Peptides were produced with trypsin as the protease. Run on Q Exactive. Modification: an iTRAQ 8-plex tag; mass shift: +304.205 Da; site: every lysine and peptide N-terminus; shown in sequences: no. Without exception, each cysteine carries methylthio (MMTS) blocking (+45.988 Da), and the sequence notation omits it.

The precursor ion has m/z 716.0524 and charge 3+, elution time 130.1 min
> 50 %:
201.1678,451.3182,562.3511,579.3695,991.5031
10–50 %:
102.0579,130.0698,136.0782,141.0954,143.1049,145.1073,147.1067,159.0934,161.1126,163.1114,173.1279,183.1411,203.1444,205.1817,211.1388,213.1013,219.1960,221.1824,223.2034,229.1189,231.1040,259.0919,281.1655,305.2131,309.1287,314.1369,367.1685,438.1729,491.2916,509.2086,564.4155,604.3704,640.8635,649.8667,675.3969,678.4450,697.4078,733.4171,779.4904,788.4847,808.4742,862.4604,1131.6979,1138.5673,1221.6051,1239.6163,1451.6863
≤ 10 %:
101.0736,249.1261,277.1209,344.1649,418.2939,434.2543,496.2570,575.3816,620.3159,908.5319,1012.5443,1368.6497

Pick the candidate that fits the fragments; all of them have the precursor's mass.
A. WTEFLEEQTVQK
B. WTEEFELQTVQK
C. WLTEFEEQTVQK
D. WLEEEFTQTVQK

The answer is D, WLEEEFTQTVQK. b and y ion matches: 6 for A, 6 for B, 7 for C and 11 for D.

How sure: 90%
Explained peaks:
159.09 → immonium W
259.09 → internal EE
305.21 → whole tag
451.32 → y1
491.29 → b1
562.35 → y2-17
579.37 → y2
604.37 → b2
678.45 → y3
733.42 → b3
779.49 → y4
862.46 → b4
991.50 → b5
1138.57 → b6
1221.61 → b7-18
1239.62 → b7
1451.69 → b9-17